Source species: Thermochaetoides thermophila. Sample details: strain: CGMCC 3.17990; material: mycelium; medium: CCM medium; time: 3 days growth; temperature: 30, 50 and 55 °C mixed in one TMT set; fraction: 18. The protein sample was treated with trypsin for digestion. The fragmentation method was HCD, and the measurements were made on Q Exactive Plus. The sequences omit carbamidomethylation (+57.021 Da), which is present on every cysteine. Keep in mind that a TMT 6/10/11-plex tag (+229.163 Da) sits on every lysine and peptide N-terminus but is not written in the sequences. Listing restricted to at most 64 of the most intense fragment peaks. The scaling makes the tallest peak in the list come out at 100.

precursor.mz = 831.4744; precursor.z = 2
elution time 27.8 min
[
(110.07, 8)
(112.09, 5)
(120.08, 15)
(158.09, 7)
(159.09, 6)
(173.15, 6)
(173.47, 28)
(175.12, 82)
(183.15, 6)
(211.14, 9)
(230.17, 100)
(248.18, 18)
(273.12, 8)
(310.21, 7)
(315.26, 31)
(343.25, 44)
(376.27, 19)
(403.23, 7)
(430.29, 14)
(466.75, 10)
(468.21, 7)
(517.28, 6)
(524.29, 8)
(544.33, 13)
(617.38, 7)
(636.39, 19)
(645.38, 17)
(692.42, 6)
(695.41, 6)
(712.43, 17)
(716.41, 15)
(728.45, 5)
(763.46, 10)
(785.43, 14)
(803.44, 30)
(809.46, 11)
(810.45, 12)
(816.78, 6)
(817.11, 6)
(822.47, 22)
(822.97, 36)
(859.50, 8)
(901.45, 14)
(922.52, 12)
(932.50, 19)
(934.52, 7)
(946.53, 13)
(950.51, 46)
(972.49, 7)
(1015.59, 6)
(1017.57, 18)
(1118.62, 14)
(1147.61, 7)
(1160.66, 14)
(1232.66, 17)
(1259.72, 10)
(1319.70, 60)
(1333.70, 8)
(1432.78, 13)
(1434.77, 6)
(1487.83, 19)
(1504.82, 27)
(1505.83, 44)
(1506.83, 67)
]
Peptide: ISNTASFPLVIDR [0.99]
Chemical formula: C72[13C]4H125N18[15N]O22 | Precursor mass error: -0.5 ppm | From protein: WD40 repeat-containing protein (CTHT_0004660, G0RXX8) | Residues: 388-400 | Protein's organism: Chaetomium thermophilum
Matched peaks:
imm. R-NH3	112.09
imm. F	120.08
y1-NH3	158.09
y1	175.12
internal PL-CO	183.15
internal PL	211.14
cleaved tag	230.17
y2-NH3	273.12
internal PLV	310.21
a1	315.26
b1	343.25
y3	403.23
b2	430.29
b3	544.33
a4	617.38
b4	645.38
y6-NH3	695.41
y6	712.43
b5	716.41
b6-H2O	785.43
b6	803.44
precursor-H2O²⁺	822.47
precursor-NH3²⁺	822.97
y7	859.50
a7	922.52
b7-H2O	932.50
y8	946.53
b7	950.51
y9	1017.57
y10	1118.62
b9	1160.66
y11	1232.66
b10	1259.72
y12	1319.70
b12	1487.83
Likely interfering peptide: TTFLAPGTEWVGR [z=2] - y4 517.28, b4 692.42, b5 763.46, y8 901.45, y9 972.49, b9 1147.61, b10 1333.70